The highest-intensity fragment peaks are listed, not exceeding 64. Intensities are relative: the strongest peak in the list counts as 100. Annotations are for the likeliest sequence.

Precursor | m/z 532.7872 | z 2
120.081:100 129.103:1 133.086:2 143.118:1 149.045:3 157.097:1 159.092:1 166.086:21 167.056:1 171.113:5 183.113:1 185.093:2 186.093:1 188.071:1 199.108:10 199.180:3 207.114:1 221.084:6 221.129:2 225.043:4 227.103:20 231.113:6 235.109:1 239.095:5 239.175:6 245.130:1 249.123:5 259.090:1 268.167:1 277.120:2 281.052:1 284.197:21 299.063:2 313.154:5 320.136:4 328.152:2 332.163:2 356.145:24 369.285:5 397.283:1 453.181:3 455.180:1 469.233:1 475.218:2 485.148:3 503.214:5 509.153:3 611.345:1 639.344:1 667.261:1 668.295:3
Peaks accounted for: y1 +F at 166.086 | y2 +F at 313.154 | y5 +PEE at 668.295 | b2 +LG at 171.113 | b3 +L at 284.197 | b4 +I at 397.283 | a2 at 143.118 | a4 at 369.285 | int PE-CO at 199.108 | int PE at 227.103 | int EF-CO at 249.123 | int EE at 259.090 | int EF at 277.120 | int PEE at 356.145 | int IPEE at 469.233 | int PEEF at 503.214 | imm(F) at 120.081
Candidate peptides: {"LGLIPEEFF": 0.95}
Modified residues: none; Calculated monoisotopic mass: 1063.5590 Da; Mass error: +0.8 ppm; Cleavages seen: 5 of 8; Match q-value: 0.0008; From protein: ATP synthase peripheral stalk subunit b, mitochondrial (Atp5pb, Q9CQQ7); Position in protein: 56-64; Precursor neutral mass: 1063.560 Da

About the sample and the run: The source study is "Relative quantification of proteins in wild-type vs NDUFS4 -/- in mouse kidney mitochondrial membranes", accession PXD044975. This one is from Mus musculus. Proteins were digested with trypsin. The spectra come from Q Exactive HF, and fragmentation was by HCD.